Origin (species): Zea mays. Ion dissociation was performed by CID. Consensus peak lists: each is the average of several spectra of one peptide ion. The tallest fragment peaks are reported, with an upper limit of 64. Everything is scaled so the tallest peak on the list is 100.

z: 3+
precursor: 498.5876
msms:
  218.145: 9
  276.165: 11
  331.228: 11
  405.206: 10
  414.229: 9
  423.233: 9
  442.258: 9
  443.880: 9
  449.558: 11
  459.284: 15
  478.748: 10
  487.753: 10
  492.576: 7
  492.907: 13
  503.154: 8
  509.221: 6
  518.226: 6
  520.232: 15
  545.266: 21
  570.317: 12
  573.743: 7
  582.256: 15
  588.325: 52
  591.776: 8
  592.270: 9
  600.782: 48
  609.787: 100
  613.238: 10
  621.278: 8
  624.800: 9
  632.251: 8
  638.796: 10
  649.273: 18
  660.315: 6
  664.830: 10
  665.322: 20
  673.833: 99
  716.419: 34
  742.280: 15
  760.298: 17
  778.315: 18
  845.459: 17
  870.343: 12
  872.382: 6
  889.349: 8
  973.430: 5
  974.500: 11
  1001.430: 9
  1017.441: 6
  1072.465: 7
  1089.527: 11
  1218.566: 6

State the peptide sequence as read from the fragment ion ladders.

The precursor m/z of 498.5876 at charge 3+ translates to a neutral mass of 1492.741 Da.

y-ion ladder, read starting at the C-terminus, from H2O plus a proton (19.018):
y2 218.145: +199.127 = a gap (could be A + K, in either order)
y3 331.228: +113.083 = L/I
y4 459.284: +128.056 = Q
y5 588.325: +129.041 = E
y6 716.419: +128.094 = K
y7 845.459: +129.040 = E
y8 974.500: +129.041 = E
y9 1089.527: +115.027 = D
y10 1218.566: +129.039 = E
Step from the last y ion to MH+: 275.18 = a gap (could be F + K, in either order)

Take a proton (1.007) as the start and read the b series from the N-terminus:
b2 276.165: +275.158 = a gap (could be F + K, in either order)
b3 405.206: +129.041 = E
b4 520.232: +115.026 = D
b5 649.273: +129.041 = E
b6 778.315: +129.042 = E

So far the sequence reads {275.158}EDEEKEQL{199.127}, with masses in place of the unread parts. Any L could be I.

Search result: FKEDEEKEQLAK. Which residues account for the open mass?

FK accounts for the 275.158 gap (calc. 275.163).
AK accounts for the 199.127 gap (calc. 199.132).
The peptide's calculated mass is 1492.741 Da.

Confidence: 99%
Peak assignments: 218.145 [y(2)] | 276.165 [b(2)] | 331.228 [y(3)] | 405.206 [b(3)] | 414.229 [y(7)-H2O^2+] | 423.233 [y(7)^2+] | 442.258 [y(4)-NH3] | 449.558 [y(11)^3+] | 459.284 [y(4)] | 478.748 [y(8)-H2O^2+] | 487.753 [y(8)^2+] | 492.576 [precursor-H2O^3+] | 492.907 [precursor-NH3^3+] | 503.154 [EDEE internal] | 509.221 [b(8)-H2O^2+] | 518.226 [b(8)^2+] | 520.232 [b(4)] | 545.266 [y(9)^2+] | 570.317 [y(5)-H2O] | 573.743 [b(9)-NH3^2+] | 582.256 [b(9)^2+] | 588.325 [y(5)] | 600.782 [y(10)-H2O^2+] | 609.787 [y(10)^2+] | 621.278 [a(5)] | 632.251 [b(5)-NH3] | 638.796 [b(10)^2+] | 649.273 [b(5)] | 664.830 [y(11)-H2O^2+] | 673.833 [y(11)^2+] | 716.419 [y(6)] | 760.298 [b(6)-H2O] | 778.315 [b(6)] | 845.459 [y(7)] | 974.500 [y(8)] | 1017.441 [b(8)-H2O] | 1089.527 [y(9)] | 1218.566 [y(10)]